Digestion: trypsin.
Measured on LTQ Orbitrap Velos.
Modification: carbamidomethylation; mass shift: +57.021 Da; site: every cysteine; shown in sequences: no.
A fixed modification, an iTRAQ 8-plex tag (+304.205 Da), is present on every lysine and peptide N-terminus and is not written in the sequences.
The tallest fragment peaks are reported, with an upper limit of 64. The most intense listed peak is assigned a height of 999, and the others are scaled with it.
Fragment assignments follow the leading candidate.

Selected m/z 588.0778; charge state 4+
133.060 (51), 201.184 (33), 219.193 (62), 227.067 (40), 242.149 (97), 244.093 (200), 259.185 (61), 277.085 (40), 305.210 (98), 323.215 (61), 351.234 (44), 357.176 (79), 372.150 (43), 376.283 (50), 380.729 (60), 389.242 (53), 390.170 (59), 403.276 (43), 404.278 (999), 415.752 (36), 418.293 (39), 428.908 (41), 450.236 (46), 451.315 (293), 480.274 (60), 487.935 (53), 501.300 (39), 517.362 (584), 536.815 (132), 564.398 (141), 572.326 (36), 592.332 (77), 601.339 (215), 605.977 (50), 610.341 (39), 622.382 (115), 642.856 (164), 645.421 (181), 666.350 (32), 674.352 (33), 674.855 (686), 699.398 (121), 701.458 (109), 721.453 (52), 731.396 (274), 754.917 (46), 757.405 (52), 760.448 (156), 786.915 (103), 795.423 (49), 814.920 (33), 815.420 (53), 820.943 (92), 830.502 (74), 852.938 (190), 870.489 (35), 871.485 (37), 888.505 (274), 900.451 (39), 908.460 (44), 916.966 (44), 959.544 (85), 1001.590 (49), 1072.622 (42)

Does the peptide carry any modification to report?
Yes, specifically oxidation on M7.

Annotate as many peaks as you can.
[(451.32, "y1+ +K"), (564.40, "y2+ +I"), (701.46, "y3+ +H"), (351.23, "y3++"), (830.50, "y4+ +E"), (415.75, "y4++"), (959.54, "y5+ +E"), (480.27, "y5++"), (1072.62, "y6+ +L"), (536.82, "y6++"), (601.34, "y7++ +E"), (674.86, "y8++ +M[+15.9949]"), (450.24, "y8+++"), (731.40, "y9++ +I"), (487.94, "y9+++"), (795.42, "y10++ +Q"), (852.94, "y11++ +D"), (916.97, "y12++ +Q"), (404.28, "b1+ +V"), (517.36, "b2+ +I"), (645.42, "b3+ +Q"), (760.45, "b4+ +D"), (888.51, "b5+ +Q"), (1001.59, "b6+ +I"), (592.33, "y7-H2O++"), (642.86, "y8-CH4SO++"), (666.35, "y8-NH3++"), (699.40, "y9-CH4SO++"), (786.92, "y10-NH3++"), (820.94, "y11-CH4SO++"), (908.46, "y12-NH3++"), (870.49, "b5-H2O+"), (871.49, "b5-NH3+"), (376.28, "a1+"), (242.15, "int(IQ)"), (244.09, "int(QD)"), (277.09, "int(M[+15.9949]E)"), (357.18, "int(IQD)"), (372.15, "int(QDQ)"), (390.17, "int(IM[+15.9949]E)"), (305.21, "intact tag")]

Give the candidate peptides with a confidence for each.
VIQDQIM[+15.9949]ELEEHIK [0.99]

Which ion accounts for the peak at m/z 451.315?
The annotation at m/z 451.315 is y1+, which stands for the last residue (K), charge 1+.

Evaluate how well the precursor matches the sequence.
Referenced to the computed m/z of 588.0791, the error is -2.1 ppm.

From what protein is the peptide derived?
Uncharacterized protein (PTTT1_LOCUS3640, A0A8J9X0G5), residues 83 to 96.

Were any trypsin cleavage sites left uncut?
Count: 0.